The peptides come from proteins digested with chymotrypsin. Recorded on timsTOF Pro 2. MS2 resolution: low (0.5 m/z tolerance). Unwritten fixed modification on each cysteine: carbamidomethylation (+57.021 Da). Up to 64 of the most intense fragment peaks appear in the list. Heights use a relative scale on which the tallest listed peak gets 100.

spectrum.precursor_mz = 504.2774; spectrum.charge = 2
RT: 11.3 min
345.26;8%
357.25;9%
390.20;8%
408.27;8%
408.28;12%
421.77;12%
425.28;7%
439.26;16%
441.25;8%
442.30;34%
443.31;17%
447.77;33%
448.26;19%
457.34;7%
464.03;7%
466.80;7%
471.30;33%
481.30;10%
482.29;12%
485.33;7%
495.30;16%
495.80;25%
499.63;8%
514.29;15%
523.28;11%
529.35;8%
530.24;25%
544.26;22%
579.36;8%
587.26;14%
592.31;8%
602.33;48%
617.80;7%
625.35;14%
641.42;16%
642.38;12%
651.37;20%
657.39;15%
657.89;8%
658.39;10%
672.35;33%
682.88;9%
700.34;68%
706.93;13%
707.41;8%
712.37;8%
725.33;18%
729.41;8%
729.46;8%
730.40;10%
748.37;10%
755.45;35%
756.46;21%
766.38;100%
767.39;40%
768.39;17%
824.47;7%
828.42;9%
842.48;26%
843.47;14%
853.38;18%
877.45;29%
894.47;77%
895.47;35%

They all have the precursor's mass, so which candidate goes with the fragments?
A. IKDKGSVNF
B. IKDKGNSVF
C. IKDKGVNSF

C, that is, IKDKGVNSF. For the b and y ions, the match counts are 9 for A, 9 for B and 11 for C.

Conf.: 99%
What each peak is:
523.28	y5
651.37	y6
766.38	y7
894.47	y8
447.77	y8++
357.25	b3
485.33	b4
641.42	b6
755.45	b7
842.48	b8
748.37	y7-H2O
877.45	y8-NH3
824.47	b8-H2O
457.34	a4
495.30	precursor-H2O++
756.46	b7 isotope
767.39	y7 isotope
843.47	b8 isotope
895.47	y8 isotope